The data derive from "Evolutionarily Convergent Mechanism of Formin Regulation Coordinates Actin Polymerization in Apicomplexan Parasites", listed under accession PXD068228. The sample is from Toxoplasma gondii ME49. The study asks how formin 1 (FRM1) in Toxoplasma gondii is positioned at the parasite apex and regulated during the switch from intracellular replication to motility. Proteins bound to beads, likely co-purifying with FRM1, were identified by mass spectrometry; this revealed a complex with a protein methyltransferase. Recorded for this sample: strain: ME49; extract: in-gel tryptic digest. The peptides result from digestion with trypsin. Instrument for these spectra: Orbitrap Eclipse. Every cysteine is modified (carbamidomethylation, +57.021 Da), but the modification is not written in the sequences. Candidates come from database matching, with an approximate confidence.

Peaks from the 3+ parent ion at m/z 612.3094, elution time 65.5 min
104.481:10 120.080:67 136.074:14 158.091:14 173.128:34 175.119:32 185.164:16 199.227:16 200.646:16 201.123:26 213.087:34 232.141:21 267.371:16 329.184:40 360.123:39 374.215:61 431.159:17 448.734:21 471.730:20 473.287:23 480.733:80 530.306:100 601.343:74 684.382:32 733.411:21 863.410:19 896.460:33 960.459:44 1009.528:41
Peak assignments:
120.080 F immonium
158.091 y1-17
173.128 a2
175.119 y1
201.123 b2
213.087 internal-PD
232.141 y2
329.184 b3
360.123 internal-PDM(ox)
374.215 y4
431.159 internal-APDM(ox)
448.734 y10-64^2+
471.730 y10-18^2+
473.287 y5
480.733 y10^2+
530.306 y6
601.343 y7
684.382 y8-64
863.410 y9
896.460 y10-64
960.459 y10
Candidate: LSQLAFGSAPDM(ox)AGVAAGR (99%)
Precursor error: +1.1 ppm
Matched intensity: 85%
Backbone bonds with an ion: 10 of 18
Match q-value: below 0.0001
Protein: Uncharacterized protein (TGME49_286600, S8FBH9)
Position in protein: 60-78
Taxon: Toxoplasma gondii
Residues whose order the peaks leave open: L1-S2, L4-A9, D11-M12